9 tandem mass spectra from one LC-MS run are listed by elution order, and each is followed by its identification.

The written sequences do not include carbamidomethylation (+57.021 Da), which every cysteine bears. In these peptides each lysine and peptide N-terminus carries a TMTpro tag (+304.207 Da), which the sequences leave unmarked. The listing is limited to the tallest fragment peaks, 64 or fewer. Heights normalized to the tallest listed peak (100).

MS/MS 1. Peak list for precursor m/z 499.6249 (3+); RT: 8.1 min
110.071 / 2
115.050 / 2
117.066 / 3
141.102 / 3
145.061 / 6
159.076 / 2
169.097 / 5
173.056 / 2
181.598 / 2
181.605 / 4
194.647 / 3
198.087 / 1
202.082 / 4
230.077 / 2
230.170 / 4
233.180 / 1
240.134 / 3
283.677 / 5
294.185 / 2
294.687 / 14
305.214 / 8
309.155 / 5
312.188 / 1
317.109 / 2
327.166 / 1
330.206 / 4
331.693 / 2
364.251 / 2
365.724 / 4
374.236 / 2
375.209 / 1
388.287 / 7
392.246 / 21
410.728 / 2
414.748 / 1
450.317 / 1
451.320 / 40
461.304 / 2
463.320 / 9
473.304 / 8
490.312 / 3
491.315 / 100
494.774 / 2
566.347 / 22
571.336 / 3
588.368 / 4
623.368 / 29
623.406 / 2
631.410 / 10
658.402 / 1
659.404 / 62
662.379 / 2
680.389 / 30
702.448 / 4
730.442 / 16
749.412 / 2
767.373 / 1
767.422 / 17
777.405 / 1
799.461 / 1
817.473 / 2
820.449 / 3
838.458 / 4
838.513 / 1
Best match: SVPAASGGDK
Estimated probability: 99%
Marked peaks:
mz,ion
451.320,y(1)
566.347,y(2)
283.677,y(2)^2+
623.368,y(3)
312.188,y(3)^2+
680.389,y(4)
767.422,y(5)
838.458,y(6)
392.246,b(1)
491.315,b(2)
588.368,b(3)
659.404,b(4)
730.442,b(5)
817.473,b(6)
662.379,y(4)-18
331.693,y(4)-18^2+
749.412,y(5)-18
375.209,y(5)-18^2+
820.449,y(6)-18
410.728,y(6)-18^2+
494.774,y(8)-18^2+
473.304,b(2)-18
799.461,b(6)-18
364.251,a(1)
463.320,a(2)
631.410,a(4)
702.448,a(5)
115.050,GG internal
117.066,SG-28 internal
141.102,PA-28 internal
145.061,SG internal
159.076,AS internal
169.097,PA internal
173.056,GD internal
202.082,SGG internal
230.077,GGD internal
240.134,PAA internal
317.109,SGGD internal
327.166,PAAS internal
305.214,cleaved tag

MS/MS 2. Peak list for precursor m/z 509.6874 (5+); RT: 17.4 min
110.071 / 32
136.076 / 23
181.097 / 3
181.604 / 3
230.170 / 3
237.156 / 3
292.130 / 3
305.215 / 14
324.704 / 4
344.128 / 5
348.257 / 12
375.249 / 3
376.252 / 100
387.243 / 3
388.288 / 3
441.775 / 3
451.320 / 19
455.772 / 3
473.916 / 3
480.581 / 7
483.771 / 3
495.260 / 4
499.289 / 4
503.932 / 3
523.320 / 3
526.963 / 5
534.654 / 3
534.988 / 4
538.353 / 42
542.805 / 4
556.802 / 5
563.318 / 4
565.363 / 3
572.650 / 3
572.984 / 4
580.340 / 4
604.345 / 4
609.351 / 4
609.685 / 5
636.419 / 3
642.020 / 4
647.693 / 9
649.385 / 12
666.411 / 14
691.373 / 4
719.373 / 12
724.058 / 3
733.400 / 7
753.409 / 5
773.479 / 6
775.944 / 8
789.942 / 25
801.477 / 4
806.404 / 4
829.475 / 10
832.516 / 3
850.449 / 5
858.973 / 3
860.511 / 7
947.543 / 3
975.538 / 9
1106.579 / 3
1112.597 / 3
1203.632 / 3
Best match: APMDSHGLRPVLHYQSK
Estimated probability: 99%
Marked peaks:
mz,ion
451.320,y(1)
538.353,y(2)
666.411,y(3)
829.475,y(4)
483.771,y(5)^2+
801.477,y(11)^2+
534.654,y(11)^3+
580.340,y(12)^3+
609.351,y(13)^3+
647.693,y(14)^3+
691.373,y(15)^3+
376.252,b(1)
604.345,b(3)
719.373,b(4)
806.404,b(5)
733.400,b(11)^2+
789.942,b(12)^2+
526.963,b(12)^3+
572.650,b(13)^3+
649.385,y(3)-17
324.704,y(3)-18^2+
348.257,a(1)
292.130,YQ internal
344.128,PMD internal
110.071,immonium H
136.076,immonium Y
305.215,cleaved tag
534.988,y(11)^3+ isotope
572.984,b(13)^3+ isotope
609.685,y(13)^3+ isotope

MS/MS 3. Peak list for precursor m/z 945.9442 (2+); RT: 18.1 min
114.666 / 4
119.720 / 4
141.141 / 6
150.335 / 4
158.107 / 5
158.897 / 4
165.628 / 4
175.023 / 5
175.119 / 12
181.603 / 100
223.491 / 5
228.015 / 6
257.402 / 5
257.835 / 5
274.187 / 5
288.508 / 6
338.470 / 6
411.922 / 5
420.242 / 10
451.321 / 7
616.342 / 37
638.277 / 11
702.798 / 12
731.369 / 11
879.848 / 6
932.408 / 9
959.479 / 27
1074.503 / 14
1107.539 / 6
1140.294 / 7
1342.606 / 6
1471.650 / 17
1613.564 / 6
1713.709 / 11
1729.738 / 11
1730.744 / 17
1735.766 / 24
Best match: DEMHDVEDELAQR
Estimated probability: 99%
Marked peaks:
mz,ion
175.119,y(1)
616.342,y(5)
731.369,y(6)
959.479,y(8)
1074.503,y(9)
1342.606,y(11)
1471.650,y(12)
420.242,b(1)
932.408,b(5)
638.277,b(8)^2+
702.798,b(9)^2+

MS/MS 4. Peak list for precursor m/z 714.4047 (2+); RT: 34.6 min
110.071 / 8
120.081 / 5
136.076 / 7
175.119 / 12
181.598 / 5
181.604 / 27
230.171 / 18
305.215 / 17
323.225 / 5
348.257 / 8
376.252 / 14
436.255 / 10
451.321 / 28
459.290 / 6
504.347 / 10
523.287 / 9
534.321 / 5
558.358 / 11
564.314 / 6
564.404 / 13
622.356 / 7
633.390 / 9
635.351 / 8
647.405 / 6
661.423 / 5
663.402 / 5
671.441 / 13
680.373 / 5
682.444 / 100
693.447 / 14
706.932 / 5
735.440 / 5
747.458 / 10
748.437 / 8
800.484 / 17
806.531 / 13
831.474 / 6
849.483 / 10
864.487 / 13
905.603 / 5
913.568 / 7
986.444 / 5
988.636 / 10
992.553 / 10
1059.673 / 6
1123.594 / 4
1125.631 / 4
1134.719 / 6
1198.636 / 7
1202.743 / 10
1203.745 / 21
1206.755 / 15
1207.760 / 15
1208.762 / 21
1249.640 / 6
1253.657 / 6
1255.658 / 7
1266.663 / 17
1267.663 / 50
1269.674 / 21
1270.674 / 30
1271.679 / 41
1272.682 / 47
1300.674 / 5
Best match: MQALTYLQR
Estimated probability: 90%
Marked peaks:
mz,ion
175.119,y(1)
680.373,y(5)
864.487,y(7)
992.553,y(8)
436.255,b(1)
564.314,b(2)
635.351,b(3)
748.437,b(4)
849.483,b(5)
1125.631,b(7)
831.474,b(5)-18
136.076,immonium Y
305.215,cleaved tag

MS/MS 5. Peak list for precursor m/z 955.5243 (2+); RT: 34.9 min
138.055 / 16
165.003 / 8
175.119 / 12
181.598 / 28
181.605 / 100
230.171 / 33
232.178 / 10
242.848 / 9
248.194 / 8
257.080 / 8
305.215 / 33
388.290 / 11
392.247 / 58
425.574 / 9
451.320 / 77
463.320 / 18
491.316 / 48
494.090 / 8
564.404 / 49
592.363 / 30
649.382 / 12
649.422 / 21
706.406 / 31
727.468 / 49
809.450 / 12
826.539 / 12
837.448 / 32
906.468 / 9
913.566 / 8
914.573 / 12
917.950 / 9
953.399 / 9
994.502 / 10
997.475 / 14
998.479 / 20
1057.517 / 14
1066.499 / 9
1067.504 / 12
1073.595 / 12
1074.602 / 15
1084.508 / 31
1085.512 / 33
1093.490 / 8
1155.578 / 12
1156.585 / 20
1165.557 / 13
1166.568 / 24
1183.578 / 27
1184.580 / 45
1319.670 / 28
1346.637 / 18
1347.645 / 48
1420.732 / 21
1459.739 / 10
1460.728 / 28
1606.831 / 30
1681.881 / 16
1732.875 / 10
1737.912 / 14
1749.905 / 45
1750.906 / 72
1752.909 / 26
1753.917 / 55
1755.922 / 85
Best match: SVTGGMCSVYLK
Estimated probability: 99%
Marked peaks:
mz,ion
451.320,y(1)
564.404,y(2)
727.468,y(3)
826.539,y(4)
913.566,y(5)
1073.595,y(6)
392.247,b(1)
491.316,b(2)
592.363,b(3)
649.382,b(4)
706.406,b(5)
837.448,b(6)
997.475,b(7)
1084.508,b(8)
1183.578,b(9)
1346.637,b(10)
1459.739,b(11)
1066.499,b(8)-18
1165.557,b(9)-18
463.320,a(2)
809.450,a(6)
1155.578,a(9)
305.215,cleaved tag
1067.504,b(8)-18 isotope
1074.602,y(6) isotope
1085.512,b(8) isotope

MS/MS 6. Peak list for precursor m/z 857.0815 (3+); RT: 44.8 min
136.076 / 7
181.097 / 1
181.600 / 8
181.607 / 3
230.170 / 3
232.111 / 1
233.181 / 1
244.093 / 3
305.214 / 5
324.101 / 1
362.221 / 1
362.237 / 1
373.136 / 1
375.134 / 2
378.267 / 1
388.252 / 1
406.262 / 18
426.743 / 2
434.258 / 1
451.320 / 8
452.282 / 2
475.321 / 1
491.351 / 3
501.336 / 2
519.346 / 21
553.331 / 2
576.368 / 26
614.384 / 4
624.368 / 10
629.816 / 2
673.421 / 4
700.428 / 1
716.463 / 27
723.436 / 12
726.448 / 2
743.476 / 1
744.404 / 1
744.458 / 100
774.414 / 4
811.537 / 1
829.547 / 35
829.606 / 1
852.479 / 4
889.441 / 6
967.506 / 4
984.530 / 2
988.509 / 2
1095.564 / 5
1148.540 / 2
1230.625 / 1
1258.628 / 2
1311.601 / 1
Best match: FTAVEDQYYCVDCYK
Estimated probability: 99%
Marked peaks:
mz,ion
451.320,y(1)
614.384,y(2)
774.414,y(3)
889.441,y(4)
988.509,y(5)
1148.540,y(6)
1311.601,y(7)
452.282,b(1)
553.331,b(2)
624.368,b(3)
723.436,b(4)
852.479,b(5)
967.506,b(6)
1095.564,b(7)
1258.628,b(8)
1230.625,a(8)
373.136,EDQ internal
375.134,CVD internal
136.076,immonium Y
305.214,cleaved tag

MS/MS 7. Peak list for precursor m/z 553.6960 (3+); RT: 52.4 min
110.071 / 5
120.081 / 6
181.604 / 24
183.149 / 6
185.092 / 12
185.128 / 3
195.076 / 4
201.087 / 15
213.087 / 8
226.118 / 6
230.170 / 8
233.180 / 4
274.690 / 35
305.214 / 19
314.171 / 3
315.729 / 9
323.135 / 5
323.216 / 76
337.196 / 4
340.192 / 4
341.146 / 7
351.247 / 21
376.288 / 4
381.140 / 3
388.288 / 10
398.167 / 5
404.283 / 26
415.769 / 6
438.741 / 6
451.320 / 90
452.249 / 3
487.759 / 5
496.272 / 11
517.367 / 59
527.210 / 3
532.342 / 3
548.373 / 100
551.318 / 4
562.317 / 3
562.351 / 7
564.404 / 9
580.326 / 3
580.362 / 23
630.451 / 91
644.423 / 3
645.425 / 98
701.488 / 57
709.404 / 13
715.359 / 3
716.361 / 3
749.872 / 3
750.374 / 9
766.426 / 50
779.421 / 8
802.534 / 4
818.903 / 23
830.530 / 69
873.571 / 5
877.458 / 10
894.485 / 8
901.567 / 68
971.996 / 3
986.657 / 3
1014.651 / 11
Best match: VIIAEALPPK
Estimated probability: 99%
Marked peaks:
mz,ion
451.320,y(1)
548.373,y(2)
274.690,y(2)^2+
645.425,y(3)
323.216,y(3)^2+
404.283,b(1)
517.367,b(2)
630.451,b(3)
701.488,b(4)
830.530,b(5)
901.567,b(6)
1014.651,b(7)
376.288,a(1)
802.534,a(5)
873.571,a(6)
986.657,a(7)
185.128,IA internal
201.087,AE internal
314.171,IAE internal
305.214,cleaved tag

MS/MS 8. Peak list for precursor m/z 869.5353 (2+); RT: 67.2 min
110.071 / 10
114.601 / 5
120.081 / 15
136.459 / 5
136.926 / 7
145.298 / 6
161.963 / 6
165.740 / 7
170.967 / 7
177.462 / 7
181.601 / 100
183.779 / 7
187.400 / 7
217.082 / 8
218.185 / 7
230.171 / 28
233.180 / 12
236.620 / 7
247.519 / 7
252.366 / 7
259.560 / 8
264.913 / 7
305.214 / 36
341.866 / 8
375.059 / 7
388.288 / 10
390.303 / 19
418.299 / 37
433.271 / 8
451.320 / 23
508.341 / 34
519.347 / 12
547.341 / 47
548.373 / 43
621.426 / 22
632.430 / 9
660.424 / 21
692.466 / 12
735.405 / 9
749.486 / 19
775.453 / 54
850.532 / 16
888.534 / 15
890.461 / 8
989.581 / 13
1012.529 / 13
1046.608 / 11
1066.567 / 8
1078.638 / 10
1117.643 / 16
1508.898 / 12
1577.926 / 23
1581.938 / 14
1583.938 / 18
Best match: LEIDLTGALGK
Estimated probability: 99%
Marked peaks:
mz,ion
451.320,y(1)
508.341,y(2)
621.426,y(3)
692.466,y(4)
749.486,y(5)
850.532,y(6)
1078.638,y(8)
418.299,b(1)
547.341,b(2)
660.424,b(3)
775.453,b(4)
888.534,b(5)
989.581,b(6)
1046.608,b(7)
1117.643,b(8)
390.303,a(1)
519.347,a(2)
632.430,a(3)
305.214,cleaved tag

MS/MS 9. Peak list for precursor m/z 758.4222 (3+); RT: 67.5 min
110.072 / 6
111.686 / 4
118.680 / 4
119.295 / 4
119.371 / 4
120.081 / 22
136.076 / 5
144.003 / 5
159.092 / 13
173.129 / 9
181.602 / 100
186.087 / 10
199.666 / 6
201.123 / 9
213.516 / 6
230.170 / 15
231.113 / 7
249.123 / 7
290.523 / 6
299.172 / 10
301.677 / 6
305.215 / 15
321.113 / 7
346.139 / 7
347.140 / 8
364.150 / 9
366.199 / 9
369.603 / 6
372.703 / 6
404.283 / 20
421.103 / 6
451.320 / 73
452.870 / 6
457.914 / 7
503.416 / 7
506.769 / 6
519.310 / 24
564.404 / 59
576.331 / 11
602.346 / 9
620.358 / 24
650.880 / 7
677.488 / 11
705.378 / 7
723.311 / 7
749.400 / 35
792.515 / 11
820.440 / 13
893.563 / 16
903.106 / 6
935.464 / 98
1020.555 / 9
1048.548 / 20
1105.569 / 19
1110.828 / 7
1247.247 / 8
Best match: VDTEADLGQFTDIIK
Estimated probability: 99%
Marked peaks:
mz,ion
451.320,y(1)
564.404,y(2)
677.488,y(3)
792.515,y(4)
893.563,y(5)
404.283,b(1)
519.310,b(2)
620.358,b(3)
749.400,b(4)
820.440,b(5)
935.464,b(6)
1048.548,b(7)
1105.569,b(8)
576.331,y(7)-17^2+
602.346,b(3)-18
1020.555,a(7)
186.087,GQ internal
231.113,FT-18 internal
249.123,FT internal
299.172,LGQ internal
346.139,FTD-18 internal
364.150,FTD internal
120.081,immonium F
305.215,cleaved tag

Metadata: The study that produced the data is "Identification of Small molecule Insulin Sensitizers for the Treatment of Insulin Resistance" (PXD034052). Origin (species): Mus musculus. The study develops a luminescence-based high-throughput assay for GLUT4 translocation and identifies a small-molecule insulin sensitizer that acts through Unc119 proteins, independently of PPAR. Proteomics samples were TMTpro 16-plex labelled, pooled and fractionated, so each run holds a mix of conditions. Sample details: multiplex: pooled TMTpro-16plex channels of mixed experimental conditions. Proteolysis was carried out with trypsin. Mass spectrometer: Orbitrap Eclipse. Fragmentation method: HCD.